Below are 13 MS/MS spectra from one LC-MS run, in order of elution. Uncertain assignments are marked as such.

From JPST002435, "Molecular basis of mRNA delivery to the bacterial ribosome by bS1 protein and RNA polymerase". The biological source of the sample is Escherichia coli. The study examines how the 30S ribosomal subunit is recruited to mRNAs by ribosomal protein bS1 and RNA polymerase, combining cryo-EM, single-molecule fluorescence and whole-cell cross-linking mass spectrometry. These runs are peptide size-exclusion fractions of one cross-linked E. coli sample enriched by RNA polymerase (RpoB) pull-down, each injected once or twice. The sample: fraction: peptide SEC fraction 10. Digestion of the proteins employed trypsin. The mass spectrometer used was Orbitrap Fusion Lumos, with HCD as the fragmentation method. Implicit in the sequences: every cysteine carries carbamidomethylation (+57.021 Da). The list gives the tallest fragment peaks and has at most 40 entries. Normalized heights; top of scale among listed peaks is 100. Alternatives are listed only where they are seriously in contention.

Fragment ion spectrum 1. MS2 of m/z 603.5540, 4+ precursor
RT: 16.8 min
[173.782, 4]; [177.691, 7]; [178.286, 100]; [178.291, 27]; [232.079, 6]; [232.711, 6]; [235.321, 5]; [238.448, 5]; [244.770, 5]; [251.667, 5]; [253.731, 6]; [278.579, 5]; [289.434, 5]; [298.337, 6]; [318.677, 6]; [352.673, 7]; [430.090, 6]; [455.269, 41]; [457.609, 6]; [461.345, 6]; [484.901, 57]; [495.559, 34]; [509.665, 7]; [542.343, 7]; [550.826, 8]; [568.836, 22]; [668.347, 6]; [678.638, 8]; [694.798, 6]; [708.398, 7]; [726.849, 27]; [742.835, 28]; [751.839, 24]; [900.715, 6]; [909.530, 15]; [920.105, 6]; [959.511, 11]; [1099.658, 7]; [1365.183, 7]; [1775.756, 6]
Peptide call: unidentified

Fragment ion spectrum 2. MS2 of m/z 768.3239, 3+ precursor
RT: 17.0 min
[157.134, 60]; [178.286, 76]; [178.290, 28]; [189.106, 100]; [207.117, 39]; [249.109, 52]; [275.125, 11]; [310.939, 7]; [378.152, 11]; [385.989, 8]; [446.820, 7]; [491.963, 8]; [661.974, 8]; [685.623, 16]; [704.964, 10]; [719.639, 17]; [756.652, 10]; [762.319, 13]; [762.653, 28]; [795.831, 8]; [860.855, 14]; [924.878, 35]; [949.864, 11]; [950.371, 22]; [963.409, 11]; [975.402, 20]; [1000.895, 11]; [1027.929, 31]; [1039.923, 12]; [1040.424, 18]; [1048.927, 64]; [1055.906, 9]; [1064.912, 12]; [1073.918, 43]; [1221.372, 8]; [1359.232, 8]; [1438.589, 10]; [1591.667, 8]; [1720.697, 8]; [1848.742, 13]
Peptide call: unassigned

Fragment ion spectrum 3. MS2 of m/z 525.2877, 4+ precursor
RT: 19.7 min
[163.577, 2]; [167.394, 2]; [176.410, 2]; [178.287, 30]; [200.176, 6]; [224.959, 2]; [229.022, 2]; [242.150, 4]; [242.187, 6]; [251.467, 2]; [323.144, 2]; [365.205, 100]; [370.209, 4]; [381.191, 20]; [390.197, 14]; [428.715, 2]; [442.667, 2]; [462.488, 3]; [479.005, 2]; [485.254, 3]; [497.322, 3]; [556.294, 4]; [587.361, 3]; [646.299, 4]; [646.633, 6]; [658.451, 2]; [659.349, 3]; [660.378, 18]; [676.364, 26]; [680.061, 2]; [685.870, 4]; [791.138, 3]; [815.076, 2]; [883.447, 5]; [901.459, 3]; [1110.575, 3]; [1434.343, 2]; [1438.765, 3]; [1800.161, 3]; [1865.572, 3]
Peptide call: no reliable match

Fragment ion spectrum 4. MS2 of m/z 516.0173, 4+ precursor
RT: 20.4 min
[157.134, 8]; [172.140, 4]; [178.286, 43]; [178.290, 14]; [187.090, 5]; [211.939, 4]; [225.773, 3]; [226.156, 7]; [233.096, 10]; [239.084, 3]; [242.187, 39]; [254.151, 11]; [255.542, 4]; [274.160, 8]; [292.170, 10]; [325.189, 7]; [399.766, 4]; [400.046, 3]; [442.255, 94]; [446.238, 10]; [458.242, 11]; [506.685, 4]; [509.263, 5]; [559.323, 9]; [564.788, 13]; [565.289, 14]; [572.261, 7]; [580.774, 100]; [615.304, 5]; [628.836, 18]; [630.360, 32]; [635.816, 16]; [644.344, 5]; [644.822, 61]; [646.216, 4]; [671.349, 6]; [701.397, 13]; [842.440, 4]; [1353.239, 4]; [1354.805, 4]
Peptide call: no peptide assigned

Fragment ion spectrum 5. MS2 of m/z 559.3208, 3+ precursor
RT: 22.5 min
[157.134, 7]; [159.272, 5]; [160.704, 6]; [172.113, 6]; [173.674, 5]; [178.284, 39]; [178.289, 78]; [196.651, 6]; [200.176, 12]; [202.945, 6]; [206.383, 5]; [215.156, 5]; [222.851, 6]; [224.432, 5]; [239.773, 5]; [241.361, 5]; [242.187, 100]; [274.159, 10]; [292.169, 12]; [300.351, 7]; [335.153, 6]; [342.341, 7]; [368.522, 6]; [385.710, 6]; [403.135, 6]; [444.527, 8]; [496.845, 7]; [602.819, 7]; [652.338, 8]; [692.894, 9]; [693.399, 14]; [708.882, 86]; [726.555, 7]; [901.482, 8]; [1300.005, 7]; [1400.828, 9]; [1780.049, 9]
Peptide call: no confident match

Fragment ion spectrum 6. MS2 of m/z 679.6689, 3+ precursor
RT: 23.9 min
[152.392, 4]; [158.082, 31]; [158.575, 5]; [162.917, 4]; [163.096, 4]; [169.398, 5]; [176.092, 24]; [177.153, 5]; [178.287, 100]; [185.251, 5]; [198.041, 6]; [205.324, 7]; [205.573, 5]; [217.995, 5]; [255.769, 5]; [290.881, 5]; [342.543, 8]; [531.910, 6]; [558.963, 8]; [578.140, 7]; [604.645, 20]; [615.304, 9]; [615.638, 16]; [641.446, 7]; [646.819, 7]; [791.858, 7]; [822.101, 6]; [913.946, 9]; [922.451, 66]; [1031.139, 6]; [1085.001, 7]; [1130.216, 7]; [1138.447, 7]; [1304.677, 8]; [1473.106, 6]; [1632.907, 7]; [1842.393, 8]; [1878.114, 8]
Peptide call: unknown

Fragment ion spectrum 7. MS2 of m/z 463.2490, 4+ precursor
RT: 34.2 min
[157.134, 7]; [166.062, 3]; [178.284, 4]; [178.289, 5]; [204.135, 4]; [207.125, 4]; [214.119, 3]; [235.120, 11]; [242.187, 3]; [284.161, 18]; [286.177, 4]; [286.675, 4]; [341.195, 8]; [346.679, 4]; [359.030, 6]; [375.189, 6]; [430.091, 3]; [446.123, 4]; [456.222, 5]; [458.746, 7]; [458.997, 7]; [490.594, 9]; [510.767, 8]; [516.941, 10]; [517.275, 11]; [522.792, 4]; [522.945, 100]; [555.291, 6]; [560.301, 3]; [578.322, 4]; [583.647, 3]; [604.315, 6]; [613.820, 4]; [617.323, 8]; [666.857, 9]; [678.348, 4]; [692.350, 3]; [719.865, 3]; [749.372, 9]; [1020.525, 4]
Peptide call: unassigned

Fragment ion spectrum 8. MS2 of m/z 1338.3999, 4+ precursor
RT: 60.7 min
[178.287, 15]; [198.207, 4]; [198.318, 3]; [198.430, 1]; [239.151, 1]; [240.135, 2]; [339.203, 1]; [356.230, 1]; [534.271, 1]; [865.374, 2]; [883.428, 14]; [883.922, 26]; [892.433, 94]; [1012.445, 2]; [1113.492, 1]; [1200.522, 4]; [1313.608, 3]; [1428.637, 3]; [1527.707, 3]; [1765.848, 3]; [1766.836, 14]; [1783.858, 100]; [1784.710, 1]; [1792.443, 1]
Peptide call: unknown

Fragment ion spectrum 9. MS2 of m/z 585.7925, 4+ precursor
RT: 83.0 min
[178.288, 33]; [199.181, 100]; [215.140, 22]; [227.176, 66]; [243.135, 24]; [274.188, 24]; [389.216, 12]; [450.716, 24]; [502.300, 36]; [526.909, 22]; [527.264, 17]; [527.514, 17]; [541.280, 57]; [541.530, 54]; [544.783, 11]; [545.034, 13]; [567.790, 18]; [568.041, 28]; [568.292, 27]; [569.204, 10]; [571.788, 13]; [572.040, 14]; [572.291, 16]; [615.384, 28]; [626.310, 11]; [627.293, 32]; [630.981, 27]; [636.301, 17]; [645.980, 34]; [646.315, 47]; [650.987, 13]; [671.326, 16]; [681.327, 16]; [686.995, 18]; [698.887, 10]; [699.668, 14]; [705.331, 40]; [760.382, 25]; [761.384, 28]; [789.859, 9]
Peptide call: no reliable match

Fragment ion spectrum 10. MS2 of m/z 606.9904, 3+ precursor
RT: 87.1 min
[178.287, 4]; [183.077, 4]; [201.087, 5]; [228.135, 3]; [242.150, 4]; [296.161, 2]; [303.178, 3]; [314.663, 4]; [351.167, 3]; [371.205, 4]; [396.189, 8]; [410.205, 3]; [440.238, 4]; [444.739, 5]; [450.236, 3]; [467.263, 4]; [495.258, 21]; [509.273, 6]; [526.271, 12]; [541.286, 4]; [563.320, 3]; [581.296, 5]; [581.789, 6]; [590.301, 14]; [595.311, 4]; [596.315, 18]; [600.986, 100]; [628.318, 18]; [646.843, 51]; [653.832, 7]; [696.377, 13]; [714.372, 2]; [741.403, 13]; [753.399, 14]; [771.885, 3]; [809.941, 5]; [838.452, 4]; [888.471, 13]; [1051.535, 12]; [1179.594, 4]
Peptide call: unidentified

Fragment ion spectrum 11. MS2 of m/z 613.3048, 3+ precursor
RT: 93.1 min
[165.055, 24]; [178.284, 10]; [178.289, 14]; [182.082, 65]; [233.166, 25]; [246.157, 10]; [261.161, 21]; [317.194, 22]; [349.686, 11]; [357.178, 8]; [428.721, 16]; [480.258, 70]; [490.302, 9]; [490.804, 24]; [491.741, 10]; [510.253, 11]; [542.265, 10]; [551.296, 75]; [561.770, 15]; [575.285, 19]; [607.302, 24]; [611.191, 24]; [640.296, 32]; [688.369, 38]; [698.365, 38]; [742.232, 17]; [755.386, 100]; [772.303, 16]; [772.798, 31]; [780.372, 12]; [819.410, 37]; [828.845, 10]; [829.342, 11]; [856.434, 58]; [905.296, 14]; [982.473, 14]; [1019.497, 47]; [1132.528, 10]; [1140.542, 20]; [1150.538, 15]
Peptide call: not identified

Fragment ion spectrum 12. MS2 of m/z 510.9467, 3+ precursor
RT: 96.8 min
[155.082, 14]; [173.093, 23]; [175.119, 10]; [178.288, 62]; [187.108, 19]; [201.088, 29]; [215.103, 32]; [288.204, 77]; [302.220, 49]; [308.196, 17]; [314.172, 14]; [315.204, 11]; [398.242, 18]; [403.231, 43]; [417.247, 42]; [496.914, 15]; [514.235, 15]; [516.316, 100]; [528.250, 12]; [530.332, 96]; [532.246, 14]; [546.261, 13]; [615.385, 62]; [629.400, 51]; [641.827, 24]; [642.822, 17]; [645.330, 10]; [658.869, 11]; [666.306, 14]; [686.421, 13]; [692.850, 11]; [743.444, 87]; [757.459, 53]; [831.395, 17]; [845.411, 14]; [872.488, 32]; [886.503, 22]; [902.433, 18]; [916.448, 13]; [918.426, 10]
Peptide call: not identified

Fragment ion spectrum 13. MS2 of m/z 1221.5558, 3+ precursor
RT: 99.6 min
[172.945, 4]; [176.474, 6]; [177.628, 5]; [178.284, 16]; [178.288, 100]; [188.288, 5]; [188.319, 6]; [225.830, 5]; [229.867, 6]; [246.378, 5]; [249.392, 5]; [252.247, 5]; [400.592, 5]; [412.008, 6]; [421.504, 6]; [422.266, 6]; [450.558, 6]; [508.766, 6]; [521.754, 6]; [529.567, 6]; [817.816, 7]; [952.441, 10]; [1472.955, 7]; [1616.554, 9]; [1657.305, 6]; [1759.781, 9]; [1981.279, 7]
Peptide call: none found